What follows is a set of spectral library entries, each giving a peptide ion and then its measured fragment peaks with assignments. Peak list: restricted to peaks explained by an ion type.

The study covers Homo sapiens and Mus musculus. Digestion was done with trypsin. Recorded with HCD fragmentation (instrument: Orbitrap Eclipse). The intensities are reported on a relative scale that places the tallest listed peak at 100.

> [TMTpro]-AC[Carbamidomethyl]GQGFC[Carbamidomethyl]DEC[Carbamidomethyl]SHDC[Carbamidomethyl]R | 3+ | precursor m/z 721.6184
120.08|50 [Imm-F] 175.12|13 [y1] 186.09|7 [int. GQ] 225.10|6 [int. SH] 253.09|5 [int. HD] 276.06|12 [int. C[Carbamidomethyl]D] 294.12|6 [y4 2+] 305.21|10 [tag ion] 318.12|8 [y2-NH3] 335.15|100 [y2]
340.13|5 [int. SHD] 346.12|4 [int. C[Carbamidomethyl]GQ] 348.26|9 [a1] 376.25|43 [b1] 405.11|6 [int. C[Carbamidomethyl]DE] 450.18|13 [y3] 473.17|4 [y7-H2O 2+] 500.16|4 [int. C[Carbamidomethyl]SHD] 508.29|7 [a2] 536.28|38 [b2]
587.24|14 [y4] 593.30|24 [b3] 611.19|6 [y9-NH3 2+] 674.27|19 [y5] 761.36|9 [b5-NH3] 778.38|47 [b5] 817.27|3 [y6-NH3] 834.30|20 [y6] 897.46|7 [a6] 925.45|9 [b6]
945.33|8 [y7-H2O] 963.34|23 [y7] 1078.37|22 [y8] 1221.37|5 [y9-NH3] 1238.40|18 [y9] 1385.47|4 [y10] 1442.49|6 [y11] 1443.49|6 [y11 isotope]
Confidence: confident, 99%

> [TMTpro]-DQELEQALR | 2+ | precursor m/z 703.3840
158.09|10 [y1-NH3] 175.12|51 [y1] 240.10|6 [int. QE-H2O] 243.13|6 [int. EL] 258.11|11 [int. QE] 271.18|8 [y2-NH3] 288.20|7 [y2] 305.21|9 [tag ion] 342.21|5 [y3-NH3] 359.24|9 [y3]
371.19|8 [int. QEL] 420.24|21 [b1] 442.23|4 [int. LEQA] 469.29|4 [y4-H2O] 470.27|6 [y4-NH3] 487.30|40 [y4] 548.30|11 [b2] 616.34|9 [y5] 649.35|5 [a3] 677.34|43 [b3]
729.43|31 [y6] 762.43|5 [a4] 790.43|24 [b4] 858.47|7 [y7] 891.47|5 [a5] 919.47|27 [b5] 968.52|14 [y8-H2O] 969.50|20 [y8-NH3] 986.53|100 [y8] 1047.53|13 [b6]
1118.56|9 [b7]
Confidence: confident, 99%

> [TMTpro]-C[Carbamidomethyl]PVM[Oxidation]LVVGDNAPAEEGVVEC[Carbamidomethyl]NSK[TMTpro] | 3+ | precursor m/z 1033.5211
141.10|15 [int. AP-CO] 169.10|23 [int. AP] 241.08|6 [int. EE-H2O] 259.09|5 [int. EE] 261.13|5 [int. M[Oxidation]L] 286.14|5 [int. EGV] 287.10|4 [int. GDN] 298.14|28 [int. PAE] 305.21|12 [tag ion] 316.11|5 [int. EEG]
344.16|11 [int. PVM[Oxidation]] 358.14|13 [int. GDNA] 369.18|7 [int. APAE] 427.18|13 [int. PAEE] 437.25|12 [a1] 451.32|28 [y1] 457.25|9 [int. PVM[Oxidation]L] 465.24|100 [b1] 484.20|12 [int. PAEEG] 538.35|27 [y2]
583.27|7 [int. PAEEGV] 633.37|15 [a3] 652.39|16 [y3] 661.37|56 [b3] 744.40|24 [b4-CH4SO] 808.40|44 [b4] 812.42|22 [y4] 857.49|18 [b5-CH4SO] 893.49|6 [a5] 921.48|29 [b5]
923.46|5 [y5-H2O] 941.47|28 [y5] 956.55|16 [b6-CH4SO] 1020.55|23 [b6] 1040.53|18 [y6] 1055.62|7 [b7-CH4SO] 1119.62|13 [b7] 1196.62|7 [y8] 1476.74|4 [b11]
Confidence: confident, 99%

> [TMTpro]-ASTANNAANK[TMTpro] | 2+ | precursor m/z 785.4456
300.13|15 [int. ANN] 305.21|100 [tag ion] 348.26|58 [a1] 376.25|98 [b1] 451.32|75 [y1] 463.28|48 [b2] 536.34|21 [a3] 546.32|22 [b3-H2O] 564.33|47 [b3] 565.36|64 [y2]
607.37|15 [a4] 635.37|30 [b4] 636.40|43 [y3] 707.44|23 [y4] 721.42|17 [a5] 749.41|54 [b5] 776.93|16 [parent-NH3 2+] 821.48|23 [y5] 835.46|21 [a6] 863.45|53 [b6]
934.49|64 [b7] 935.52|17 [y6] 1005.52|25 [b8] 1194.64|23 [y9]
Confidence: confident, 99%